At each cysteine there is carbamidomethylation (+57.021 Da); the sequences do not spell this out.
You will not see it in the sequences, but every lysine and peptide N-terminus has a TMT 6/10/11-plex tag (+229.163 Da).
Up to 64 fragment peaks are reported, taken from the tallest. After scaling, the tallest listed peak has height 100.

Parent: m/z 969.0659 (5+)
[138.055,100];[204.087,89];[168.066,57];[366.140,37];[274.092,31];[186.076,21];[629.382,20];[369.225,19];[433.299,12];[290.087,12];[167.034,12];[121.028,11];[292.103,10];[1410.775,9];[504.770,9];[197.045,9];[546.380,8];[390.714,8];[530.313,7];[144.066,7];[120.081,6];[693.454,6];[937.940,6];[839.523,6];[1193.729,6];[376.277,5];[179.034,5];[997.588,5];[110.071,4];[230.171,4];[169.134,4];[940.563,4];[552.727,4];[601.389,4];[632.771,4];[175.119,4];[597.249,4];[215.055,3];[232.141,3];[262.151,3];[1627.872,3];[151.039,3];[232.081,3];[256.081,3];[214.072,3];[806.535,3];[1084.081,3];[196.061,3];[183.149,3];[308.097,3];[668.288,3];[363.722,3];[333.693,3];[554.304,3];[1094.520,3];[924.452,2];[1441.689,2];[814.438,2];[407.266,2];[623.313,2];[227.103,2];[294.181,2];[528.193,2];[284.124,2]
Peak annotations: none
Peptide: no confident match
Neutral mass: 4840.293 Da

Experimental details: Sample source (organism): Canis lupus. Digested with trypsin. Spectrometer: Q Exactive.